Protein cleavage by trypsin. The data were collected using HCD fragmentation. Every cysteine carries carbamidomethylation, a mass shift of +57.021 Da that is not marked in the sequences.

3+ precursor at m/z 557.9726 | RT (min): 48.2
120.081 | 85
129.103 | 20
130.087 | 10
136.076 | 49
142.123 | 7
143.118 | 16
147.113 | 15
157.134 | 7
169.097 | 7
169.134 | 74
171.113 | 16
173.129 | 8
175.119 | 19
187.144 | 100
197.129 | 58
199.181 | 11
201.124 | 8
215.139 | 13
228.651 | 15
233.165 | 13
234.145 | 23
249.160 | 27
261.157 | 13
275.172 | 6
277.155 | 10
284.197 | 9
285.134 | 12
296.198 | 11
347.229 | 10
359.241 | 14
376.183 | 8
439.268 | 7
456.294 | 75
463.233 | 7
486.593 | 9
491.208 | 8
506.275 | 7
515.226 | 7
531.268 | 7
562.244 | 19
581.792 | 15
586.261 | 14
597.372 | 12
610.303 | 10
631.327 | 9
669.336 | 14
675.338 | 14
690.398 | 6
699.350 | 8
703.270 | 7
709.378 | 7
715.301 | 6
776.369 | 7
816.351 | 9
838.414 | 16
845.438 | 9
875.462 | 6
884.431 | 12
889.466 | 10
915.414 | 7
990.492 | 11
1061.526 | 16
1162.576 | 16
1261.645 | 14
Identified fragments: 147.113: y(1) +K, 234.145: y(2) +S, 347.229: y(3) +I, 597.372: y(5) +HI, 875.462: y(7) +YD, 990.492: y(8) +D, 1061.526: y(9) +A, 531.268: y(9)++, 1162.576: y(10) +T, 581.792: y(10)++, 1261.645: y(11) +V, 631.327: y(11)++, 486.593: y(13)+++ +PV, 215.139: b(2) +TI, 129.103: y(1)-H2O, 130.087: y(1)-NH3, 197.129: b(2)-H2O, 187.144: a(2), 284.197: a(3), 296.198: internal PVV, 136.076: Imm-Y
Possible peptides:
1) TIPVVTADYDHIISK (almost certain)
PTMs: none; Elemental formula: C76H122N18O24; Calculated monoisotopic mass: 1670.8879 Da; Error: +4.8 ppm; Matched intensity: 39%; Bond coverage: 10 of 14; Measured neutral mass: 1670.896 Da